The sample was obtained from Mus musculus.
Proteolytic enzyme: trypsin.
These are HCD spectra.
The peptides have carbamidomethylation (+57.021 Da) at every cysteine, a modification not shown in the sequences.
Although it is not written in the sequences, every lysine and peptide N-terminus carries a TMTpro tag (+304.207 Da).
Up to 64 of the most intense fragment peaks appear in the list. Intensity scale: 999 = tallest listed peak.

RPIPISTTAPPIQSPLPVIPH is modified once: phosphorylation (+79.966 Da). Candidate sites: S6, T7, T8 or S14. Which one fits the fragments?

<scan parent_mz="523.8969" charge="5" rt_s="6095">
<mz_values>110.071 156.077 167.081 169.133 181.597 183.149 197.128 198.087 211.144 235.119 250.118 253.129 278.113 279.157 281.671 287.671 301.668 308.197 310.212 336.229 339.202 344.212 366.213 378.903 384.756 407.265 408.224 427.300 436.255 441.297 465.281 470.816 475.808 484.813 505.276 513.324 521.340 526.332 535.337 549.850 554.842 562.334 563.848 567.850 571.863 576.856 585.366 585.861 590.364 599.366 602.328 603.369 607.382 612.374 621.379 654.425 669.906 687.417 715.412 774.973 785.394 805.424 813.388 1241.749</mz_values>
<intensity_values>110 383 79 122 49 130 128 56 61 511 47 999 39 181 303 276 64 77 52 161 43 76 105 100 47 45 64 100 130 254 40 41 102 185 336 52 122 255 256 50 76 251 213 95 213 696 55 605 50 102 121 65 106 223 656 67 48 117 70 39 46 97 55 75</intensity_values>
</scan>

The modification is located at S14, i.e. RPIPISTTAPPIQS(ph)PLPVIPH. Take b8++ at 585.861, b9++ at 621.379 and b9 at 1241.749: this evidence fits S14 and not T8. Take b7++ at 535.337, b8++ at 585.861 and b9++ at 621.379: this evidence fits S14 and not T7. Localization to S14 is in line with b7++ at 535.337, b8++ at 585.861 and b9++ at 621.379; localization to S6 is not.

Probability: 0.99
Annotation: 253.129 = y2, 576.856 = b8-H2O++, 621.379 = b9++, 585.861 = b8++, 235.119 = y2-H2O, 156.077 = y1, 281.671 = y5++, 535.337 = b7++, 526.332 = b7-H2O++, 441.297 = b5++, 562.334 = y5, 612.374 = b9-H2O++, 484.813 = b6++, 336.229 = b3++, 436.255 = internal PPIQ, 183.149 = internal PI-CO, 197.128 = internal PV, 169.133 = internal PV-CO, 110.071 = H immonium, 366.213 = y3, 475.808 = b6-H2O++, 308.197 = internal PIP, 1241.749 = b9, 654.425 = b3-NH3, 211.144 = internal PI, 310.212 = internal LPV, 669.906 = b10++, 384.756 = b4++, 407.265 = internal PLPV, 339.202 = internal PIQ, 465.281 = y4, 774.973 = b12++